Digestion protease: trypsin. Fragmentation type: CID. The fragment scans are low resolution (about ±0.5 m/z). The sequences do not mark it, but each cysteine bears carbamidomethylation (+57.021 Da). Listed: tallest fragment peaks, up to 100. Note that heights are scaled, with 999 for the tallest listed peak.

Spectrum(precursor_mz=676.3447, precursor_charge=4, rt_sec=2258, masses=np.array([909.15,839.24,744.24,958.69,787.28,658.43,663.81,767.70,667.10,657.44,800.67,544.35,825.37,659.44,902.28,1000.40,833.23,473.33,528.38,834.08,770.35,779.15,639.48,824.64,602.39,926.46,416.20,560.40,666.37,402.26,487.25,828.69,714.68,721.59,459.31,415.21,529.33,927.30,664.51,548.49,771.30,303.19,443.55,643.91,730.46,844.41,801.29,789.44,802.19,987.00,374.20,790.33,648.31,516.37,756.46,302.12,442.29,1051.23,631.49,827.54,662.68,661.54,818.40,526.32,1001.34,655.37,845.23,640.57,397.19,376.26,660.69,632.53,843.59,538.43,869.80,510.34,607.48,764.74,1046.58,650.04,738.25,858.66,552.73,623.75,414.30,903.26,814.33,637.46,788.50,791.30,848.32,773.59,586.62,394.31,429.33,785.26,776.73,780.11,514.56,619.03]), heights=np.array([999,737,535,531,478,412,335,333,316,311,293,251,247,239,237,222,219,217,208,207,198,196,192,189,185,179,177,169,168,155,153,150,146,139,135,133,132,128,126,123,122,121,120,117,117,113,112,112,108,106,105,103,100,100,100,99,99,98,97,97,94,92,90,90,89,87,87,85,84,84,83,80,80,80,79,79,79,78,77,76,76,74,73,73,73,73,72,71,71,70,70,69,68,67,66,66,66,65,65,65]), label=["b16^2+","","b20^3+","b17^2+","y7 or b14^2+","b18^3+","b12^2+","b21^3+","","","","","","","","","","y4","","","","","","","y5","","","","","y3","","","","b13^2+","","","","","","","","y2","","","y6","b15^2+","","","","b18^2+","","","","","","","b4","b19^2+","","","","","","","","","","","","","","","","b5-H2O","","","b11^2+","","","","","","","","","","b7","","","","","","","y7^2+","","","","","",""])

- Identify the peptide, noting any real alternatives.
  KVLTNEEASKLIDMDEVGQEAVQR (0.99)

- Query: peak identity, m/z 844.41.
  The annotation at m/z 844.41 is b15^2+, which stands for the first 15 residues (KVLTNEEASKLIDMD), charge 2+.